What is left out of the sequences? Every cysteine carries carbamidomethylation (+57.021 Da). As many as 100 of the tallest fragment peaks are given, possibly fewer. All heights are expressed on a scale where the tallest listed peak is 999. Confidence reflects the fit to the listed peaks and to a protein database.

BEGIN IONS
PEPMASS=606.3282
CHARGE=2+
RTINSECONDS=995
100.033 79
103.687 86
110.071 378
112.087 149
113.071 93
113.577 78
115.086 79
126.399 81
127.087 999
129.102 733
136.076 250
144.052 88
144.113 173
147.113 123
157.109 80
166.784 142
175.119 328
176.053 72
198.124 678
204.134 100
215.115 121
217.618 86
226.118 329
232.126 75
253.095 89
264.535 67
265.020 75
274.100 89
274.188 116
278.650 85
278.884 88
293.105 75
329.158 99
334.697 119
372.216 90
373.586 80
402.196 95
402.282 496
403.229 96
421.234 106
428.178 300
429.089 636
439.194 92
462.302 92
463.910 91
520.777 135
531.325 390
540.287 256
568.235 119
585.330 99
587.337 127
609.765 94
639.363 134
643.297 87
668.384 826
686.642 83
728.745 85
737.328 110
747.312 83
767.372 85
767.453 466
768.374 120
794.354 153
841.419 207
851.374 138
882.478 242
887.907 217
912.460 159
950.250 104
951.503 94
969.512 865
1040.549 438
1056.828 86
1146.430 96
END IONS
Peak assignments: 110.071: immonium H; 112.087: immonium R-NH3; 129.102: y_1-H2O; 144.113: a_1; 147.113: y_1; 226.118: b_2-NH3; 334.697: y_5++; 402.282: y_3; 428.178: b_4-NH3; 439.194: int(SDVH); 520.777: y_9++; 531.325: y_4; 668.384: y_5; 767.453: y_6; 882.478: y_7; 951.503: y_8-H2O; 969.512: y_8; 1040.549: y_9
Peptide: [Carbamyl]-KASDVHEVRK (0.99)
Molecular formula: C50H86N18O17; Calculated monoisotopic mass: 1210.6418 Da; Precursor mass error: +0.0 ppm; Bond coverage: 8 of 9; Organism: Homo sapiens; Measured neutral mass: 1210.642 Da; Order taken from the database: V8-R9

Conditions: The sample comes from Homo sapiens. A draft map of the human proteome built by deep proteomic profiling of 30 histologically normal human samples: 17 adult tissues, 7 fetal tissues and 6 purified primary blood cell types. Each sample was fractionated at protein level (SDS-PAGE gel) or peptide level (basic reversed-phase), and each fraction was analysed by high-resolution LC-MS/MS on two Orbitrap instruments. Recorded for this sample: clinical group: histologically normal; time: adult; material: CD4+ T cells; extract: SDS-PAGE gel protein fractionation; method: gel fractionation, LTQ Orbitrap Velos; fraction: 29. Proteins were digested with trypsin. Fragmented by HCD.